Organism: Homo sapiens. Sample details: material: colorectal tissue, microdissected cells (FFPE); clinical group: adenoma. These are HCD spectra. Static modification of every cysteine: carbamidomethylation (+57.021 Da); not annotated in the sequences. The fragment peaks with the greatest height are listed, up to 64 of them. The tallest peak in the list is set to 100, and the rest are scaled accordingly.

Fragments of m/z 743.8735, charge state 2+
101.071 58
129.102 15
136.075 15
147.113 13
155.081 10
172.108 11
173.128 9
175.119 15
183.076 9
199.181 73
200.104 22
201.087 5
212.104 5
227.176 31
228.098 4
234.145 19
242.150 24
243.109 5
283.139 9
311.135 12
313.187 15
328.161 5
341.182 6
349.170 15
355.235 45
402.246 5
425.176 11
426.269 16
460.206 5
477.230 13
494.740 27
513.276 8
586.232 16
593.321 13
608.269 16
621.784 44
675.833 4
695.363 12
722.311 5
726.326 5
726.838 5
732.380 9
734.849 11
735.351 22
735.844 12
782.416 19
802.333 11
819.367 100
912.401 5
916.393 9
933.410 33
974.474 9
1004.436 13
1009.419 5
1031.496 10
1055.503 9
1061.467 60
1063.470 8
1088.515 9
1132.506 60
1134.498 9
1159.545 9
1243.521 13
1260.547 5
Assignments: 101.071 -> imm(Q); 129.102 -> y1-H2O; 147.113 -> y1; 172.108 -> int. QA-CO; 199.181 -> a2; 200.104 -> int. QA; 212.104 -> int. NP; 227.176 -> b2; 234.145 -> y2; 242.150 -> int. LQ; 243.109 -> int. GAN; 283.139 -> int. ANP; 313.187 -> int. LQA; 328.161 -> int. QAGA; 349.170 -> y3; 355.235 -> b3; 426.269 -> b4; 460.206 -> y4-NH3; 477.230 -> y4; 586.232 -> int. PNMQD; 608.269 -> y5; 621.784 -> y12-H2O²⁺; 722.311 -> y6; 735.351 -> parent-NH3²⁺; 802.333 -> y7-NH3; 819.367 -> y7; 916.393 -> y8-NH3; 933.410 -> y8; 1004.436 -> y9; 1061.467 -> y10; 1132.506 -> y11; 1243.521 -> y12-NH3; 1260.547 -> y12
Call: LLQAGANPNMQDSK
Match confidence: 0.99
PTMs: none
Chemical formula: C61H103N19O22S
Theoretical neutral mass: 1485.7246 Da
Mass error: +5.3 ppm
Share of listed intensity explained: 73%
Bonds covered: 12 of 13
Protein: Rabankyrin-5 (ANKFY1, Q9P2R3)
Precursor neutral mass: 1485.732 Da
Order taken from the database: none